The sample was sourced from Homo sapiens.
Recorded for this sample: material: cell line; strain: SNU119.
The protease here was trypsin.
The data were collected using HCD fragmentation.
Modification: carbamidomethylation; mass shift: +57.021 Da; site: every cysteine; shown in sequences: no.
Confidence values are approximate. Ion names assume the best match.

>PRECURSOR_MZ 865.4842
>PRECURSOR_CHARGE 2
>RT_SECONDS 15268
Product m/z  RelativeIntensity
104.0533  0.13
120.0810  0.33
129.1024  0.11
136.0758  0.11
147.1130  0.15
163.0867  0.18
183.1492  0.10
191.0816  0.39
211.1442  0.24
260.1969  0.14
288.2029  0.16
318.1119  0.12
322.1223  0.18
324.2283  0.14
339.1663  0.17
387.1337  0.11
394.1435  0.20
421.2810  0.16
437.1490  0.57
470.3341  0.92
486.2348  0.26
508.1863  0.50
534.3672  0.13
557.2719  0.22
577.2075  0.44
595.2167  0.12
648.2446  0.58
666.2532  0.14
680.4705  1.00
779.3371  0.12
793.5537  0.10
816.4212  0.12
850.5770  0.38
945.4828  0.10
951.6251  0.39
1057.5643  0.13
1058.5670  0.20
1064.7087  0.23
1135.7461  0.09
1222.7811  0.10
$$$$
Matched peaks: {"y1": 147.11, "y2": 260.20, "y4": 470.33, "y6": 680.47, "y7": 793.55, "y8": 850.58, "y9": 951.63, "y10": 1064.71, "y11": 1135.75, "y12": 1222.78, "b1": 191.08, "b2": 322.12, "b3": 437.15, "b4": 508.19, "b5": 595.22, "b6": 666.25, "b7": 779.34, "y1-H2O": 129.10, "b5-H2O": 577.21, "b6-H2O": 648.24, "a1": 163.09, "IP-CO internal": 183.15, "IP internal": 211.14, "MDA internal": 318.11, "IPL internal": 324.23, "IPLP internal": 421.28, "PLPLI internal": 534.37, "imm M": 104.05, "imm F": 120.08}
First choice: [Carbamyl]-FMDASALTGIPLPLIK, probability 0.99
PTMs: carbamylation on the N-terminus
Elemental formula: C80H132N18O22S
Calculated mass: 1728.9484 Da
Mass error: +3.1 ppm
Matched intensity: 82%
From protein: Cyclin-dependent kinase 2 (CDK2, P24941)
Location: 90-105
Observed mass: 1728.954 Da